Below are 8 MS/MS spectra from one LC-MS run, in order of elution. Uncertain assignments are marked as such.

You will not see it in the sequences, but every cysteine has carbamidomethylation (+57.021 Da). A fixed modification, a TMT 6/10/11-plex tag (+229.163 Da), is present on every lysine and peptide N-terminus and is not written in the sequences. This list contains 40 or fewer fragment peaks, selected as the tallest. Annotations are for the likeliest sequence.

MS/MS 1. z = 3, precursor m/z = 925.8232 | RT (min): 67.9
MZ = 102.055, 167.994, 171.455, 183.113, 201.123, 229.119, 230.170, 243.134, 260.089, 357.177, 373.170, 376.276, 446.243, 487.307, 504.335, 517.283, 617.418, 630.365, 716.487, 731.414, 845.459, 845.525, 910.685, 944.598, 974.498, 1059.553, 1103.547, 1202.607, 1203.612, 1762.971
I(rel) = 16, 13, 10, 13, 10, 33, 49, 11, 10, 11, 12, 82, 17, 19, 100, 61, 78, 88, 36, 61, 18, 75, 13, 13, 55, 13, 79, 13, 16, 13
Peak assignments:
* 376.276 = y1
* 504.335 = y2
* 617.418 = y3
* 716.487 = y4
* 845.525 = y5
* 944.598 = y6
* 446.243 = b2
* 517.283 = b3
* 630.365 = b4
* 731.414 = b5
* 845.459 = b6
* 974.498 = b7
* 1103.547 = b8
* 1202.607 = b9
* 487.307 = y2-NH3
* 201.123 = int. EV-CO
* 229.119 = int. EV
* 243.134 = int. LE
* 260.089 = int. GSD
* 357.177 = int. EQV
* 373.170 = int. EVGS
* 102.055 = E immonium
* 230.170 = intact tag
* 1203.612 = b9 iso1
Possible identities:
1. ESALTNEEVGSDLEQVEVLQK, 99%

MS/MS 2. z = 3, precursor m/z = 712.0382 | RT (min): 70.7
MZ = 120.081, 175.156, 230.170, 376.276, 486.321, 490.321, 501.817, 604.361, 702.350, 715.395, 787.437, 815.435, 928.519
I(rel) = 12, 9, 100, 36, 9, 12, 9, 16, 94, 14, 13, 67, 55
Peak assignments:
* 376.276 = y1
* 490.321 = y2
* 604.361 = y3
* 702.350 = b4
* 815.435 = b5
* 928.519 = b6
* 715.395 = y4-NH3
* 787.437 = a5
* 230.170 = intact tag
Possible identities:
1. LEDDILIMDDQNNK, 90%

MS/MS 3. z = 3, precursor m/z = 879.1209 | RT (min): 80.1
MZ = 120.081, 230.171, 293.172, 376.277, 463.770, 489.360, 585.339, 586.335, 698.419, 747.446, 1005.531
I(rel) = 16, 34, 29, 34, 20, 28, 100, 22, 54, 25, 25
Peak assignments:
* 376.277 = y1
* 489.360 = y2
* 747.446 = y4
* 1005.531 = y6
* 585.339 = b3
* 293.172 = b3²⁺
* 698.419 = b4
* 463.770 = b6²⁺
* 120.081 = F immonium
* 230.171 = intact tag
Possible identities:
1. AFHLLDADNSGFIEEEELK, 90%

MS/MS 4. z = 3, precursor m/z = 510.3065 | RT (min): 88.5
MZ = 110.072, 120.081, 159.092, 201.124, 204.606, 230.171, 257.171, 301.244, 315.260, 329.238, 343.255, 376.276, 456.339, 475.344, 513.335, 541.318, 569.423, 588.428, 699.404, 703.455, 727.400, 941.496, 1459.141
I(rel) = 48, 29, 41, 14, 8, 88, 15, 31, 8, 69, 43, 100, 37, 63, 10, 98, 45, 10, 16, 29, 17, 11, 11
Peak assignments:
* 376.276 = y1
* 475.344 = y2
* 588.428 = y3
* 703.455 = y4
* 329.238 = b1
* 541.318 = b3
* 727.400 = b4
* 941.496 = b6
* 301.244 = a1
* 699.404 = a4
* 159.092 = W immonium
* 230.171 = intact tag
Possible identities:
1. VPDWVDIVK, 99%

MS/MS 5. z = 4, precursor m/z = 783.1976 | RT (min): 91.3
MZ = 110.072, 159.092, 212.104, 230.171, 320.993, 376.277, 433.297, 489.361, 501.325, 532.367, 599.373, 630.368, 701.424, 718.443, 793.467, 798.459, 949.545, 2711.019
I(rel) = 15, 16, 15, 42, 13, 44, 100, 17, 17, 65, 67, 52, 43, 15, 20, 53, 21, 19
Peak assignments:
* 376.277 = y1
* 433.297 = y2
* 532.367 = y3
* 718.443 = y4
* 599.373 = b4
* 793.467 = b6
* 949.545 = b18²⁺
* 701.424 = y4-NH3
* 212.104 = int. NP
* 110.072 = H immonium
* 159.092 = W immonium
* 230.171 = intact tag
Possible identities:
1. AALNPPALAVLSHTPSGATQTIAWVGK, 90%

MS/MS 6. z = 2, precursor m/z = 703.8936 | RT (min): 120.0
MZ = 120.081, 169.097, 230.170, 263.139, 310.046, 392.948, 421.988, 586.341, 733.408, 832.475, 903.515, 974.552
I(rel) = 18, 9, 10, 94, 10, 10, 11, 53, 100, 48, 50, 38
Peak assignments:
* 733.408 = y7
* 832.475 = b6
* 230.170 = intact tag
Possible identities:
1. TETLTGLVMGR, 60%

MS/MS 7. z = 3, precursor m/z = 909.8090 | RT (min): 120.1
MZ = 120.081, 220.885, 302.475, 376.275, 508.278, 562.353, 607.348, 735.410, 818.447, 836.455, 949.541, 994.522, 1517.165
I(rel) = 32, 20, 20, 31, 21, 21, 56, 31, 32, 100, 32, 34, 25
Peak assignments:
* 376.275 = y1
* 562.353 = y2
* 994.522 = y6
* 508.278 = b2
* 607.348 = b3
* 735.410 = b4
* 836.455 = b5
* 949.541 = b6
* 818.447 = b5-H2O
* 120.081 = F immonium
Possible identities:
1. FMVQTIFAPPAVSDTEAMWK, 90%

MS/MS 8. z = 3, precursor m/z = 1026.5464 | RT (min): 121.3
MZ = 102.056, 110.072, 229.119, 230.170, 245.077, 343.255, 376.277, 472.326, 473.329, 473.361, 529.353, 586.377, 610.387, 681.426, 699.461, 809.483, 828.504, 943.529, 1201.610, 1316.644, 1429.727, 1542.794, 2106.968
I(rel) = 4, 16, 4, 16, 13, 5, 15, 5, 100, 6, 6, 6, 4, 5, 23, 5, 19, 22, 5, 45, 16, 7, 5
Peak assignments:
* 376.277 = y1
* 473.329 = y2
* 610.387 = y3
* 681.426 = y4
* 809.483 = y6
* 343.255 = b1
* 529.353 = b3
* 586.377 = b4
* 699.461 = b5
* 828.504 = b6
* 943.529 = b7
* 1201.610 = b9
* 1316.644 = b10
* 1429.727 = b11
* 229.119 = int. DI
* 245.077 = int. ED
* 102.056 = E immonium
* 110.072 = H immonium
* 230.170 = intact tag
Possible identities:
1. LSVGLEDEEDIIADLDQALGAAHPK, 99%

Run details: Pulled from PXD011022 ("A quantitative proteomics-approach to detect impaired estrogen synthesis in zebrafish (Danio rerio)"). Species: Danio rerio. Conditions of this sample: material: testis; time: 21 days exposure. enzyme=trypsin. Recorded on Q Exactive.